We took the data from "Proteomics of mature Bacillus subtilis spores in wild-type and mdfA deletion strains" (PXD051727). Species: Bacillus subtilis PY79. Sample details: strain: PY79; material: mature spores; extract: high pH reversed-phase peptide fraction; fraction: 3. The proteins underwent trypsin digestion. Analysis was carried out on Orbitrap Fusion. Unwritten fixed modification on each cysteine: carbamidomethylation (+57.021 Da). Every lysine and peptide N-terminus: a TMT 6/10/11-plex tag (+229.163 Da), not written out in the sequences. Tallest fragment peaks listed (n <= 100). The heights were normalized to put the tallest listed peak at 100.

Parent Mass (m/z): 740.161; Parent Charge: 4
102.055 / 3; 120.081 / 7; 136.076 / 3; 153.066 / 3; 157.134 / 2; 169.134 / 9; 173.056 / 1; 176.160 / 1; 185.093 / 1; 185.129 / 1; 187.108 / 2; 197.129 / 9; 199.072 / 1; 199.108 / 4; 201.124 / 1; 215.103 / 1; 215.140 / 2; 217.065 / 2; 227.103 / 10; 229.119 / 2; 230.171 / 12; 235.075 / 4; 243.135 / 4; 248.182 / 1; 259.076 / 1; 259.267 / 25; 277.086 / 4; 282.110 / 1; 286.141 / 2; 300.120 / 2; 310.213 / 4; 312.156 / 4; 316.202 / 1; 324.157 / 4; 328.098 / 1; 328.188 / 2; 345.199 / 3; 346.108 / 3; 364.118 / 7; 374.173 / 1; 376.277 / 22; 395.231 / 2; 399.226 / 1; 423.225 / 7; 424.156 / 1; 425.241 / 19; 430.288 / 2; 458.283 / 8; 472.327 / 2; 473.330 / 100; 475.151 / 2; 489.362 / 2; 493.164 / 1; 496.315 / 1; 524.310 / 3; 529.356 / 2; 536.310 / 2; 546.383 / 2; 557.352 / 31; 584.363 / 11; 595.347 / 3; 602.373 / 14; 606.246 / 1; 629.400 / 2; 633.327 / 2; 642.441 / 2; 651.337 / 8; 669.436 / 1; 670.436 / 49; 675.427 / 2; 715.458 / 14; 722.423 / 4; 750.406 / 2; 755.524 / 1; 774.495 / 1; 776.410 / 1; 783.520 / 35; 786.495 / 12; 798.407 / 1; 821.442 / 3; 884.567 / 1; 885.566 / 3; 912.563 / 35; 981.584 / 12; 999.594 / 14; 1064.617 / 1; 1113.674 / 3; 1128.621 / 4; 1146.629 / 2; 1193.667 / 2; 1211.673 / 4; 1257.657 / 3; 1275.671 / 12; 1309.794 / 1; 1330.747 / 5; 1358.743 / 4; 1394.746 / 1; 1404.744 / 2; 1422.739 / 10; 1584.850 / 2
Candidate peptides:
  DLVILESM(+15.99)EFPEPVIDVAIEPK [near certain, 99%]
Chemical formula: C130[13C]8H223N25[15N]2O41S
Monoisotopic mass: 2956.6125 Da
Intensity explained: 87%
Cleavages seen: 18 of 21
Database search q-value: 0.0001
Measured neutral mass: 2956.615 Da
Stretches of unproven order: P11-E12, P13-V14, I15-D16
Peak annotations: 376.277 y1, 473.330 y2, 602.373 y3, 715.458 y4, 786.495 y5, 885.566 y6, 1113.674 y8, 1309.794 y10, 345.199 b1, 458.283 b2, 557.352 b3, 670.436 b4, 783.520 b5, 912.563 b6, 999.594 b7, 1146.629 b8, 1275.671 b9, 1422.739 b10, 584.363 y3-18, 981.584 b7-18, 1128.621 b8-18, 1211.673 b9-64, 1257.657 b9-18, 1358.743 b10-64, 1404.744 b10-18, 1584.850 b12-64, 430.288 a2, 529.356 a3, 642.441 a4, 755.524 a5, 884.567 a6, 1394.746 a10, 157.134 AI-28 internal, 169.134 PV-28 internal, 185.129 AI internal, 187.108 DV-28 internal, 197.129 PV internal, 199.108 PE-28 internal, 201.124 ID-28 internal, 215.103 DV internal, 215.140 LE-28 internal, 217.065 SM(+15.99)-18 internal, 227.103 PE internal, 229.119 ID internal, 235.075 SM(+15.99) internal, 243.135 LE internal, 259.076 M(+15.99)E-18 internal, 277.086 M(+15.99)E internal, 286.141 DVA internal, 310.213 PVI internal, 324.157 PEP internal, 328.188 VID internal, 346.108 ESM(+15.99)-18 internal, 364.118 ESM(+15.99) internal, 374.173 EFP internal, 399.226 IDVA internal, 423.225 PEPV internal, 424.156 M(+15.99)EF internal, 425.241 PVID internal, 493.164 ESM(+15.99)E internal, 524.310 PVIDV internal, 536.310 PEPVI internal, 595.347 PVIDVA internal, 651.337 PEPVID internal, 102.055 immonium E, 120.081 immonium F, 230.171 tag ion